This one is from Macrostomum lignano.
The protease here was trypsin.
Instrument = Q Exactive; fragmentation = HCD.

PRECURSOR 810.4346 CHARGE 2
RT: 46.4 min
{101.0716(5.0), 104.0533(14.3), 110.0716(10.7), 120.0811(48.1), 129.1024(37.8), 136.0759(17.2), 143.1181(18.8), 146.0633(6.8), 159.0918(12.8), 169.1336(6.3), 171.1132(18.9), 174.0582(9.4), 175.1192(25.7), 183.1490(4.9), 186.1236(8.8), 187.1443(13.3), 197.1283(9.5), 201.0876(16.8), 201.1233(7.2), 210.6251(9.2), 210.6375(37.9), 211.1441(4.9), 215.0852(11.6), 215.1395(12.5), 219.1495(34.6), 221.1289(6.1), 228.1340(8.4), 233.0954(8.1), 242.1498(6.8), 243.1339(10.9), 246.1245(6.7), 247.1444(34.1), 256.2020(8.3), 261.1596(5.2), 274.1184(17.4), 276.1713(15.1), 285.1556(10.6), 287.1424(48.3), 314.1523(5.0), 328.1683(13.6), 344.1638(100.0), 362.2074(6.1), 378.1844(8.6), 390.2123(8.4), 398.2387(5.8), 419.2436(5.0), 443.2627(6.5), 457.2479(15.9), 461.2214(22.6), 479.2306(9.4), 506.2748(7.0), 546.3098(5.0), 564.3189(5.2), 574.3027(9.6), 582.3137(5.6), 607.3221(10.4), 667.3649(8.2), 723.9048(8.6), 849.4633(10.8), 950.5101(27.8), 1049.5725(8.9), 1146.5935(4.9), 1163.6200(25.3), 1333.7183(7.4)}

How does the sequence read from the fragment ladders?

The 2+ precursor ion, m/z 810.4346, has neutral mass 1618.855 Da.

From a start of water plus a proton (19.018), the y ions read from the C-terminal end:
y1 175.1192: +156.1014 = R
y3 419.2436: +244.1244 = a mass that would fit F + P, or L/I + M
y4 506.2748: +87.0312 = S
y5 607.3221: +101.0473 = T
y7 849.4633: +242.1412 = a mass that would fit E + L/I, or K + N
y8 950.5101: +101.0468 = T
y9 1049.5725: +99.0624 = V
y10 1163.6200: +114.0475 = N
y12 1333.7183: +170.0983 = a mass that would fit A + V, or G + L/I
What is left from the last y ion to MH+: 286.14 = an unresolved gap

b ladder, read from the N-terminal end, beginning with a proton (1.007):
b1 174.0582: +173.0509 = M with the terminal +42.01
b2 287.1424: +113.0842 = L/I
b3 344.1638: +57.0214 = G
b4 457.2479: +113.0841 = L/I

Result: [Acetyl]-MLGLNVT{242.1412}TS{244.1244}R, incomplete where a mass is shown. Read L as L or I.

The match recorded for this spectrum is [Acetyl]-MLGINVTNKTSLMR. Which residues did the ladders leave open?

- NK: calculated 242.138, observed 242.1412
- LM: calculated 244.125, observed 244.1244
The peptide's calculated mass is 1618.853 Da.

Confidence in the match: 99%
Labelled peaks: 104.0533 immonium M; 146.0633 a1; 174.0582 b1; 175.1192 y1; 285.1556 int(GIN); 287.1424 b2; 344.1638 b3; 398.2387 int(LGIN); 419.2436 y3; 443.2627 int(VTNK); 457.2479 b4; 506.2748 y4; 582.3137 y10 2+; 607.3221 y5; 667.3649 y12 2+; 723.9048 y13 2+; 849.4633 y7; 950.5101 y8; 1049.5725 y9; 1146.5935 y10-NH3; 1163.6200 y10; 1333.7183 y12